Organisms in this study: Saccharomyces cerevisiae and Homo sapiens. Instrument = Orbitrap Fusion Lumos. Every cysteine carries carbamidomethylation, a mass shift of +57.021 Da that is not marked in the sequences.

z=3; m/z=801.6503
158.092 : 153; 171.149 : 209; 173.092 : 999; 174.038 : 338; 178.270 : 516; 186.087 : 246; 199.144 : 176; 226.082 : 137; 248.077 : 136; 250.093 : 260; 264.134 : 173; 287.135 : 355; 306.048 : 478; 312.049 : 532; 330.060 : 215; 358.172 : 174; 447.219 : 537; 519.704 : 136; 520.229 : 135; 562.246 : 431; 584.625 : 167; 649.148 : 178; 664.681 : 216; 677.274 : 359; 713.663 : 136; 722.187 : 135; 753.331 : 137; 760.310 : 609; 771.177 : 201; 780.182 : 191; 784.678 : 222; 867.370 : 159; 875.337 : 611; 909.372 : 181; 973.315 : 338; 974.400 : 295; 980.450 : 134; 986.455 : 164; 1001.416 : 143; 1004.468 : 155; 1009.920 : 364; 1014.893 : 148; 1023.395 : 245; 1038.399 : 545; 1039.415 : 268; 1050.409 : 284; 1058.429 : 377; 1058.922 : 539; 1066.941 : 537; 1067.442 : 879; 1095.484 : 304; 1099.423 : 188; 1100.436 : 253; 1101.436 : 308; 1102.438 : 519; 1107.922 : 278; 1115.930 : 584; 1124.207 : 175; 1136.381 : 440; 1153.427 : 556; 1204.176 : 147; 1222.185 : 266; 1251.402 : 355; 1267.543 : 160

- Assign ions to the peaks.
  173.092 b_2; 1067.442 y_19-98(2+) 13C; 875.337 y_8-98; 760.310 y_7-98; 1115.930 y_19(2+); 1153.427 y_10-98; 1038.399 y_9-98; 447.219 y_4; 1066.941 y_19-98(2+); 1136.381 y_9; 562.246 y_5; 1009.920 y_18-98(2+); 677.274 y_6; 287.135 b_3; 1251.402 y_10; 973.315 y_8; 974.400 y_17-98(2+); 1039.415 y_9-98 13C; 186.087 AN internal; 1023.395 y_17(2+); 358.172 b_4; 158.092 AN-28 internal; 519.704 y_9-98(2+); 520.229 b_10(2+)

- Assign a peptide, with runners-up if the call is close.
  1) TANANQTHSNIDYDT(ph)DDGNEK (99%)

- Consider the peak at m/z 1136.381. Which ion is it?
  m/z 1136.381 is assigned as y_9, that is, the last 9 residues (YDTDDGNEK), charge 1+.

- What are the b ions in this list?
  b2, b3, b4 and b10.